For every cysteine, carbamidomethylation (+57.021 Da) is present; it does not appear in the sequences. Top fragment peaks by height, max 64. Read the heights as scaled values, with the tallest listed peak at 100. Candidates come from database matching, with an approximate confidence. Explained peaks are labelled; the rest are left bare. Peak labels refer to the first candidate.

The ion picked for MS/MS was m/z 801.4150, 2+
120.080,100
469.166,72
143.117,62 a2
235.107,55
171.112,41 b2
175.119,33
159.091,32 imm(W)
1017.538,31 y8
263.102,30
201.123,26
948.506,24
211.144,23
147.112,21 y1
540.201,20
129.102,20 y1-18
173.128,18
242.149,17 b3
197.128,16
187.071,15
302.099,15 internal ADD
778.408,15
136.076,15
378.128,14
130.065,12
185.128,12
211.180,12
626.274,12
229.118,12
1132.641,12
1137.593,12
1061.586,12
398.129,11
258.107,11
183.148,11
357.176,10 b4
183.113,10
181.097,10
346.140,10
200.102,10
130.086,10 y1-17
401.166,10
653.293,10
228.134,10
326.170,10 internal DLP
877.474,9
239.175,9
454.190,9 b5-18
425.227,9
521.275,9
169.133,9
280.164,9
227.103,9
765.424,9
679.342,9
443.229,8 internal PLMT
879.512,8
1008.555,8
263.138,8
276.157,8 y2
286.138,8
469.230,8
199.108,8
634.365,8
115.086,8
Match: GLADDLPLMTWLEK
Certainty: 90%
PTMs: none | Chemical formula: C73H116N16O22S | Monoisotopic mass: 1600.8171 Da | Matched intensity: 26% | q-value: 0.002 | Measured neutral mass: 1600.815 Da | Residues whose order the peaks leave open: G1-L2, D5-L6, P7-L12

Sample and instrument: The proteins were cleaved with trypsin. Mass spectrometer Q Exactive, fragmentation HCD.